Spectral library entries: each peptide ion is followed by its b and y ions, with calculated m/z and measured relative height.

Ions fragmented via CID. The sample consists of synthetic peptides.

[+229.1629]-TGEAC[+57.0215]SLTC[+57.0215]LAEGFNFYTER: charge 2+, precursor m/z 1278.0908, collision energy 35
388.239; 10 = b2
405.209; 20 = y3
517.282; 320 = b3
568.273; 70 = y4
588.319; 170 = b4
715.341; 100 = y5
748.350; 190 = b5
829.384; 150 = y6
835.382; 270 = b6
948.466; 330 = b7
976.452; 100 = y7
1019.953; 20 = y17^2
1033.474; 999 = y8
1049.513; 290 = b8
1084.475; 20 = y18^2
1112.985; 20 = y19^2
1162.516; 380 = y9
1209.544; 220 = b9
1233.553; 639 = y10
1322.628; 360 = b10
1346.638; 240 = y11
1393.665; 400 = b11
1506.668; 330 = y12
1522.708; 569 = b12
1579.729; 110 = b13
1607.716; 470 = y13
1720.800; 140 = y14
1726.798; 140 = b14
1807.832; 230 = y15
1840.841; 80 = b15
1967.863; 160 = y16
1987.909; 60 = b16

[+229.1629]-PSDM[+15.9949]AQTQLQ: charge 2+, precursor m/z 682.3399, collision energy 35
260.160; 423 = y2
388.219; 115 = y3
414.255; 38 = b2
489.267; 461 = y4
529.282; 38 = b3
617.325; 154 = y5
676.317; 77 = b4
747.354; 115 = b5
875.413; 653 = b6
976.461; 307 = b7
1104.519; 999 = b8
1217.603; 807 = b9

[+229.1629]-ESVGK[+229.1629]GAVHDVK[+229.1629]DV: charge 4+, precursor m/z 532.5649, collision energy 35
441.931; 214 = b9^3
471.266; 161 = y6^2
480.300; 999 = b5^2
508.811; 107 = b6^2
513.296; 196 = b11^3
520.801; 107 = y7^2
544.329; 321 = b7^2
545.313; 36 = b3
590.371; 250 = y3
593.863; 910 = b8^2
662.393; 107 = b9^2
689.440; 143 = y4
719.906; 36 = b10^2
804.466; 214 = y5

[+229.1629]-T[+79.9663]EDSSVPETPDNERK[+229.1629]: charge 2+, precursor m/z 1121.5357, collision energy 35
376.276; 70 = y1
411.184; 20 = b1
532.377; 70 = y2
540.227; 10 = b2
544.799; 10 = y7^2
609.320; 10 = y8^2
655.254; 260 = b3
657.846; 70 = y9^2
661.419; 40 = y3
707.380; 10 = y10^2
742.286; 30 = b4
775.462; 659 = y4
794.412; 200 = y12^2
829.318; 20 = b5
851.926; 100 = y13^2
890.489; 30 = y5
916.447; 90 = y14^2
928.386; 170 = b6
933.901; 150 = b14^2
987.542; 290 = y6
1025.439; 40 = b7
1088.590; 360 = y7
1154.482; 100 = b8
1255.529; 30 = b9
1314.685; 999 = y9
1352.582; 10 = b10
1413.754; 90 = y10
1467.609; 170 = b11
1500.786; 60 = y11
1587.818; 360 = y12
1702.844; 40 = y13
1710.694; 10 = b13
1831.887; 20 = y14

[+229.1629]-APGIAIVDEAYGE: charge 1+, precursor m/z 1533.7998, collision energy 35
455.282; 40 = b3
568.366; 180 = b4
639.403; 340 = b5
752.487; 400 = b6
782.320; 10 = y7
851.555; 370 = b7
895.404; 10 = y8
966.582; 999 = b8
1095.625; 589 = b9
1166.662; 779 = b10
1233.600; 599 = y12
1329.725; 689 = b11
1386.747; 340 = b12

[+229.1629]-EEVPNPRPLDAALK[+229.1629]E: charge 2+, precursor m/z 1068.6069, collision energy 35
359.213; 50 = b1
488.255; 240 = b2
505.318; 80 = y2
587.324; 190 = b3
618.402; 80 = y3
631.359; 30 = b9^2
669.901; 60 = y10^2
684.377; 20 = b4
688.872; 90 = b10^2
689.440; 120 = y4
759.909; 60 = b12^2
760.477; 909 = y5
775.449; 90 = y12^2
798.419; 130 = b5
816.451; 40 = b13^2
824.983; 490 = y13^2
875.504; 70 = y6
889.504; 410 = y14^2
895.472; 30 = b6
988.588; 20 = y7
995.080; 450 = b14^2
1051.573; 100 = b7
1085.640; 130 = y8
1261.710; 50 = b9
1338.794; 130 = y10
1376.737; 999 = b10
1447.774; 30 = b11
1452.837; 10 = y11
1518.811; 30 = b12
1549.890; 230 = y12
1631.895; 70 = b13
1648.958; 90 = y13
1778.001; 20 = y14

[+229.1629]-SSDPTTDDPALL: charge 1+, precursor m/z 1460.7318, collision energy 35
519.261; 290 = b3
717.362; 20 = b5
818.409; 20 = b6
933.436; 250 = b7
942.478; 70 = y9
1048.463; 999 = b8
1216.553; 80 = b10
1329.637; 210 = b11